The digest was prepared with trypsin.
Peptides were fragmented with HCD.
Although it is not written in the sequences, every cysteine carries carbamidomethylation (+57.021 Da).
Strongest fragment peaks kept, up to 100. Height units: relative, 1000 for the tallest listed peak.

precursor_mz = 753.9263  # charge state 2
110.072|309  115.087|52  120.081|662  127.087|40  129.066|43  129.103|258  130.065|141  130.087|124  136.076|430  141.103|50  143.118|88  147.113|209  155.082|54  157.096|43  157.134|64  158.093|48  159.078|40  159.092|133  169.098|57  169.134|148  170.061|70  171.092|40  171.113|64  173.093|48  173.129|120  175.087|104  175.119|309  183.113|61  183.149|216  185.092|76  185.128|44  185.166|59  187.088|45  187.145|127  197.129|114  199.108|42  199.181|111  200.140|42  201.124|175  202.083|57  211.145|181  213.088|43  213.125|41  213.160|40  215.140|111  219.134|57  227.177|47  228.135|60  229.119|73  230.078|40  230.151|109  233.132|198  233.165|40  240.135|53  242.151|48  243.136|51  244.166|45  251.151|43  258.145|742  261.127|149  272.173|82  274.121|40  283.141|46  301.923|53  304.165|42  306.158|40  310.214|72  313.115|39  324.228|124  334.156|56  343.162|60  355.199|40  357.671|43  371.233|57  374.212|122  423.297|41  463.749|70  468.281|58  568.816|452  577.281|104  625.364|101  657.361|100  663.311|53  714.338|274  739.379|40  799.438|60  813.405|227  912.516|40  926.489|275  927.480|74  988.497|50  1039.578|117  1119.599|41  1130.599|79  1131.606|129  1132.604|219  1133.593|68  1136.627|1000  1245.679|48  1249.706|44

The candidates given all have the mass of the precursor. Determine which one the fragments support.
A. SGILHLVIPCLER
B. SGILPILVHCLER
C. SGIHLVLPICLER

B, sequence SGILPILVHCLER. Counting the matched b and y ions gives 9 for A, 15 for B and 6 for C.

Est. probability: 0.99
Matched peaks: 110.072 (immonium H), 158.093 (y1-NH3), 175.119 (y1), 230.151 (a3), 240.135 (b3-H2O), 258.145 (b3), 304.165 (y2), 324.228 (internal ILP), 371.233 (b4), 423.297 (internal PILV), 463.749 (y7^2), 468.281 (b5), 568.816 (y9^2), 577.281 (y4), 625.364 (y10^2), 714.338 (y5), 813.405 (y6), 926.489 (y7), 1039.578 (y8), 1119.599 (y9-NH3), 1136.627 (y9), 1249.706 (y10)